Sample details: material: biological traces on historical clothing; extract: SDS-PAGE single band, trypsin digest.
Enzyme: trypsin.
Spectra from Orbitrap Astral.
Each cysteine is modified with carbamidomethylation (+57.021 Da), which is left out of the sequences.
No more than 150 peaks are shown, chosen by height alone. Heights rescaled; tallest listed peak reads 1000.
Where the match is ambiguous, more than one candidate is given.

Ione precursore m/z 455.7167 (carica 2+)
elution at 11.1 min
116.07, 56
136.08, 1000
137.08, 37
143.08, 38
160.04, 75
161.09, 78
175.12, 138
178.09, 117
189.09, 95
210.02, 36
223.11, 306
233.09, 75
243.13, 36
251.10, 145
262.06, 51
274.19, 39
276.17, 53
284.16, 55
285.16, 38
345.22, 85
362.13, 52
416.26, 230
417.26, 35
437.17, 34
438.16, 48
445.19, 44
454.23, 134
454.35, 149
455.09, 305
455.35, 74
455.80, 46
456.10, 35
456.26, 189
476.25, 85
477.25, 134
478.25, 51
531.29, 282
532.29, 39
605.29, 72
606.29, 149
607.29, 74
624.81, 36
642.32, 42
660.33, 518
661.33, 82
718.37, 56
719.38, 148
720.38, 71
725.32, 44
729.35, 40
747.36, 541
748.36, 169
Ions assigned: 175.12: y1+, 274.19: y2+, 345.22: y3+, 416.26: y4+, 531.29: y5+, 660.33: y6+, 747.36: y7+, 251.10: b2+, 642.32: y6-H2O+, 729.35: y7-H2O+, 233.09: b2-H2O+, 362.13: b3-H2O+, 223.11: a2+, 143.08: int. AA, 136.08: immonium Y, 137.08: immonium Y isotope, 417.26: y4+ isotope, 532.29: y5+ isotope, 661.33: y6+ isotope, 748.36: y7+ isotope
Candidate sequences:
#1 YSEDAAVR | 99%
Calculated mass: 909.4192 Da; Bonds covered: 7 of 7